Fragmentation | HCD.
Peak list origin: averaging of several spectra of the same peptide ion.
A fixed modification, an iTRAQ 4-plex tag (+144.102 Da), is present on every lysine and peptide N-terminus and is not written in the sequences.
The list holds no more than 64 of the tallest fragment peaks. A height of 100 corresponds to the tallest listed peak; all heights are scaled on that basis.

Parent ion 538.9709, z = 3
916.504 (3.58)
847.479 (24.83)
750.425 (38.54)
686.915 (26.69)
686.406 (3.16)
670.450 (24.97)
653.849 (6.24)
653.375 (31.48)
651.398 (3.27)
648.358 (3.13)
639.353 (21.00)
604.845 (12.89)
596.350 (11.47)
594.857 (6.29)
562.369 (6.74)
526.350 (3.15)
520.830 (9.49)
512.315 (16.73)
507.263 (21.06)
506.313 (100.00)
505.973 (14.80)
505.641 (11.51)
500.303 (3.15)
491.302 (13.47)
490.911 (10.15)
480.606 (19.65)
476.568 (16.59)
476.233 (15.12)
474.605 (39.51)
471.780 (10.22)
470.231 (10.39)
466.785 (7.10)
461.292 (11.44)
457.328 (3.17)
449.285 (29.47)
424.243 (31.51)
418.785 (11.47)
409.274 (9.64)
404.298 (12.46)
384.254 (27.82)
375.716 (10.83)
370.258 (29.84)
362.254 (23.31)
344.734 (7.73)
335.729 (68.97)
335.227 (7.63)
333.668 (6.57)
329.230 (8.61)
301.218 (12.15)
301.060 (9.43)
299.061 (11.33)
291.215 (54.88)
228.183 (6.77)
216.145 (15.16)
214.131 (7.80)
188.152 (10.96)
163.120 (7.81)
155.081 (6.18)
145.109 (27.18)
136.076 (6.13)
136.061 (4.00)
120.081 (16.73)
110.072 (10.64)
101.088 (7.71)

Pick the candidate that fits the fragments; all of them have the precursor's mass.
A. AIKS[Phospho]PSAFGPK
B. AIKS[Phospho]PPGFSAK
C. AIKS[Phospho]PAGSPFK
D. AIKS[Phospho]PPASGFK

Candidate B, AIKS[Phospho]PPGFSAK. The b and y ion matches total 8 for A, 12 for B, 8 for C and 9 for D.

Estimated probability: 99%
Fragment assignments: y1 = 291.215; y2 = 362.254; y3 = 449.285; y4 = 596.350; y5 = 653.375; y6 = 750.425; y6 2+ = 375.716; y7 = 847.479; y7 2+ = 424.243; b1 = 216.145; b2 = 329.230; b3 2+ = 301.218; y8-H3PO4 = 916.504; y9-H3PO4 2+ = 594.857; y10-H3PO4 2+ = 651.398; b4-H3PO4 = 670.450; b4-H3PO4 2+ = 335.729; b5-H3PO4 2+ = 384.254; b7-H3PO4 2+ = 461.292; b10-H2O 2+ = 653.849; a1 = 188.152; precursor-H3PO4 3+ = 506.313; int(PG) = 155.081; imm(F) = 120.081; cleaved tag = 145.109